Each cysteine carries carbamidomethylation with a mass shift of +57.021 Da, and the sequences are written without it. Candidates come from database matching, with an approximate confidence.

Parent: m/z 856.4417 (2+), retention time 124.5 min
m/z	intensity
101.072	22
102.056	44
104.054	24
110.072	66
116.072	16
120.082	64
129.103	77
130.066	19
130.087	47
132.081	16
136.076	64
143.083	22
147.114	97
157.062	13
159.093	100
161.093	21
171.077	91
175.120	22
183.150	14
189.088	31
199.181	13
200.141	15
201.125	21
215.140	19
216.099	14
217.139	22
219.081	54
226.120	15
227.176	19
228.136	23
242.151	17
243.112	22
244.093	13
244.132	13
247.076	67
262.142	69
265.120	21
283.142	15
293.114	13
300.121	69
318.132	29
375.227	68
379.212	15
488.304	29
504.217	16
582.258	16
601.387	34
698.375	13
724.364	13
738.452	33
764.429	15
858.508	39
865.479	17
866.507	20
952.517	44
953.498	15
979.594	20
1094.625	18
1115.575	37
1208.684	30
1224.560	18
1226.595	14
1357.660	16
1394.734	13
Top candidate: STEWNDIQHLILDK (prob. 0.99)
PTMs: none
Error: +6.5 ppm
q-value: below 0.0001
Protein's organism: Candida albicans
Stretches of unproven order: S1-T2
Matched peaks: imm(Q) = 101.07; imm(E) = 102.06; imm(H) = 110.07; y1-H2O = 129.10; y1-NH3 = 130.09; y1 = 147.11; imm(W) = 159.09; a2 = 161.09; b2-H2O = 171.08; b2 = 189.09; internal LI-CO = 199.18; internal LI = 227.18; internal IQ = 242.15; y2-H2O = 244.13; y2 = 262.14; b3-H2O = 300.12; b3 = 318.13; y3 = 375.23; internal IQH = 379.21; y4 = 488.30; b4 = 504.22; y5 = 601.39; y6 = 738.45; y7 = 866.51; y8 = 979.59; y9 = 1094.63; y10 = 1208.68; b10 = 1224.56; y11 = 1394.73

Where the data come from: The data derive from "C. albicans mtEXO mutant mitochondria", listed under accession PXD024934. Taxonomy: Candida albicans. Sample conditions: material: isolated mitochondria; extract: FASP trypsin digest. Digestion was done with trypsin. Instrument used: LTQ Orbitrap Elite. Fragmentation used: HCD.